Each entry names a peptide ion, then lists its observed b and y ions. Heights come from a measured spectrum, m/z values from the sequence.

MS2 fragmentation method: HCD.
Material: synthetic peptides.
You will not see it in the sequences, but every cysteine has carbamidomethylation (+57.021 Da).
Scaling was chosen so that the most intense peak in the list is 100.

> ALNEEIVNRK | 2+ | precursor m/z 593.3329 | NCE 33
147.113 5 y1
185.128 44 b2
299.171 24 b3
303.214 7 y2
379.730 5 y6++
417.257 33 y3
428.214 11 b4
444.251 9 y7++
501.272 54 y8++
516.325 79 y4
557.257 11 b5
557.814 23 y9++
629.409 79 y5
670.341 2 b6
758.452 99 y6
769.409 1 b7
887.495 66 y7
1001.537 100 y8
1039.553 3 b9
1114.621 1 y9

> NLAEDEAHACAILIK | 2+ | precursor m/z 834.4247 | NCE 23
147.113 28 y1
228.134 46 b2
260.197 35 y2
299.171 17 b3
373.281 31 y3
428.214 16 b4
486.365 10 y4
591.746 19 b11++
648.288 47 b12++
685.343 25 y12++
704.830 36 b13++
717.433 19 y6
720.861 100 y13++
743.321 12 b7
777.403 26 y14++
788.470 39 y7
880.380 15 b8
925.529 42 y8
951.417 15 b9
996.566 21 y9
1111.447 14 b10
1182.484 13 b11
1240.635 30 y11
1295.568 37 b12
1369.678 27 y12
1408.653 34 b13
1440.715 26 y13
1521.737 31 b14

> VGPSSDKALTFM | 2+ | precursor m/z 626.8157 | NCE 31
150.058 54 y1
157.097 20 b2
254.150 3 b3
297.127 95 y2
341.182 3 b4
398.174 10 y3
456.728 3 y8++
478.756 5 b10++
500.244 2 y9++
543.241 3 b6
548.771 100 y10++
577.282 8 y11++
671.336 7 b7
710.391 5 y6
742.373 14 b8
825.417 14 y7
855.457 25 b9
912.450 25 y8
956.505 39 b10
999.482 26 y9
1096.534 7 y10
1103.573 9 b11
1153.556 15 y11

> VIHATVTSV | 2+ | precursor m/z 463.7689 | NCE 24
118.086 44 y1
205.118 100 y2
213.160 2 b2
306.166 14 y3
350.219 8 b3
361.713 5 b7++
405.234 9 y4
421.256 10 b4
522.303 16 b5
621.372 35 b6
714.378 2 y7
722.420 55 b7
809.452 25 b8
827.462 2 y8

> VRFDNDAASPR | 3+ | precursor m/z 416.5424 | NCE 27
136.589 1 y2++
175.119 8 y1
180.106 2 y3++
256.177 5 b2
259.640 1 b4++
272.172 14 y2
316.661 4 b5++
359.204 45 y3
374.175 15 b6++
403.245 2 b3
409.693 1 b7++
430.241 100 y4
501.278 22 y5
518.272 13 b4
616.305 5 y6
632.315 16 b5
747.342 71 b6
818.379 11 b7
889.416 1 b8

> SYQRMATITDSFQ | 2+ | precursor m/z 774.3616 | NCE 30
147.076 100 y1
251.103 3 b2
294.145 51 y2
381.177 7 y3
419.697 4 b7++
476.239 3 b8++
496.204 3 y4
526.763 5 b9++
535.262 7 b4
584.277 3 b10++
597.251 11 y5
627.793 5 b11++
666.303 7 b5
710.336 3 y6
737.340 22 b6
811.383 2 y7
838.388 22 b7
951.472 47 b8
1052.519 16 b9
1167.546 39 b10
1169.562 3 y10
1254.578 32 b11
1297.620 1 y11
1401.647 25 b12